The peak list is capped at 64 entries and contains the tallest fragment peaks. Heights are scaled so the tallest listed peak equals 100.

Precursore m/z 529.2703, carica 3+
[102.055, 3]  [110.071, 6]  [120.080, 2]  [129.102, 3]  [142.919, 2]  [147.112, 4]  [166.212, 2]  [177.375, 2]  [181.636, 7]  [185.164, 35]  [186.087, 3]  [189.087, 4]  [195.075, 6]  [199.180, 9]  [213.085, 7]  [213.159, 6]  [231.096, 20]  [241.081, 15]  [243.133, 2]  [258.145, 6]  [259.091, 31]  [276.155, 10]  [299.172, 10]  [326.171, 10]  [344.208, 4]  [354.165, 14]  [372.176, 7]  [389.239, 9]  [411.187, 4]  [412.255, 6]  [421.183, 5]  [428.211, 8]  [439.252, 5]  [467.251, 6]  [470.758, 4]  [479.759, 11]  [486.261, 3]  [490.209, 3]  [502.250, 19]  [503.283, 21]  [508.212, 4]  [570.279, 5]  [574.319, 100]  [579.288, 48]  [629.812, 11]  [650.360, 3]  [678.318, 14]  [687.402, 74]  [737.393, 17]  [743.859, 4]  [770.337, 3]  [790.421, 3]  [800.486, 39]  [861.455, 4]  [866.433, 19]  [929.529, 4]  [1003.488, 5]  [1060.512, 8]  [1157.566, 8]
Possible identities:
1. VIDTPGHESFTNLR | 0.99
Mods: none | Chemical formula: C69H108N20O23 | Calculated monoisotopic mass: 1584.7896 Da | Error: -0.3 ppm | Bond coverage: 9 of 13 | Observed mass: 1584.789 Da | Residues whose order the peaks leave open: F10-R14
Explained peaks: 102.055 E immonium, 110.071 H immonium, 120.080 F immonium, 185.164 a2, 213.159 b2, 421.183 int(PGHE), 486.261 y4-17, 502.250 y8^2+, 508.212 int(PGHES), 570.279 y10-18^2+, 579.288 y10^2+, 629.812 y11^2+, 650.360 y5, 678.318 y12-18^2+, 737.393 y6, 743.859 y13^2+, 866.433 y7, 1003.488 y8, 1060.512 y9, 1157.566 y10

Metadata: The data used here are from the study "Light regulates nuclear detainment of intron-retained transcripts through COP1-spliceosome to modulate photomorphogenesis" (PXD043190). Taxon: Arabidopsis thaliana. Sample details: genotype: DCS2 overexpression (YFP tag); treatment: immunoprecipitation bait DCS2 (YFP tag). For digestion, trypsin was used. The peptide ions were fragmented by HCD; the mass spectrometer was Orbitrap Fusion.